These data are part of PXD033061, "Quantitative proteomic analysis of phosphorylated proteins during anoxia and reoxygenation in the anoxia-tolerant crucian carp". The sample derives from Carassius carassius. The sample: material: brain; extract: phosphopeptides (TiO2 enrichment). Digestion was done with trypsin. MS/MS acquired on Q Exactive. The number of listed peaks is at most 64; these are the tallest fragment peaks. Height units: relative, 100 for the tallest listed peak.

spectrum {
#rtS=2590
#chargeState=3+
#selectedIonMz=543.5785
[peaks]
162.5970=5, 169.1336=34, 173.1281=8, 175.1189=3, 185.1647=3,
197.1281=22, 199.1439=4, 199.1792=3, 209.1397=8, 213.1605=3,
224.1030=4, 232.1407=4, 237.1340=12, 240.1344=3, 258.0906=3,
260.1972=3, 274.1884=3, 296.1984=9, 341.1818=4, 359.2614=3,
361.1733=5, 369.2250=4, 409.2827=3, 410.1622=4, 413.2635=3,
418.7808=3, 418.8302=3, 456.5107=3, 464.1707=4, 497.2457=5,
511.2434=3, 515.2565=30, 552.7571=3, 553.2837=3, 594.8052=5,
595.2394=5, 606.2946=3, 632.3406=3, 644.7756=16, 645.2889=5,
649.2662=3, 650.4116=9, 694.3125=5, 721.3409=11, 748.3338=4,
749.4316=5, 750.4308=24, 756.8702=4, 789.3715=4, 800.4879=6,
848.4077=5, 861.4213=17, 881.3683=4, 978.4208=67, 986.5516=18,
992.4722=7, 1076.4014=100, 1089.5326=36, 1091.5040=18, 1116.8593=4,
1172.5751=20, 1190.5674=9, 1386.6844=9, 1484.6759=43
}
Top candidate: GSPVVLPC[Carbamidomethyl]HS[Phospho]PGEGR
Probability correct: 99%
Other possibilities: none found
Formula: C65H106N21O24PS; Mass error: -2.5 ppm; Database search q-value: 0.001; Neutral mass: 1627.714 Da
Peak assignments: 169.1336 [int PV-CO], 175.1189 [y1], 185.1647 [int VL-CO], 197.1281 [int PV], 199.1439 [int VV], 213.1605 [int VL], 224.1030 [b3-H2O], 232.1407 [y2], 258.0906 [int PC[Carbamidomethyl]], 296.1984 [int PVV], 341.1818 [b4], 361.1733 [y7-H3PO4++], 409.2827 [int PVVL], 410.1622 [y7++], 497.2457 [y5-H2O], 515.2565 [y5], 595.2394 [y10++], 644.7756 [y11++], 694.3125 [y12++], 721.3409 [y7-H3PO4], 881.3683 [y8-H3PO4], 978.4208 [y9-H3PO4], 1076.4014 [y9], 1091.5040 [y10-H3PO4], 1190.5674 [y11-H3PO4], 1386.6844 [y13-H3PO4], 1484.6759 [y13]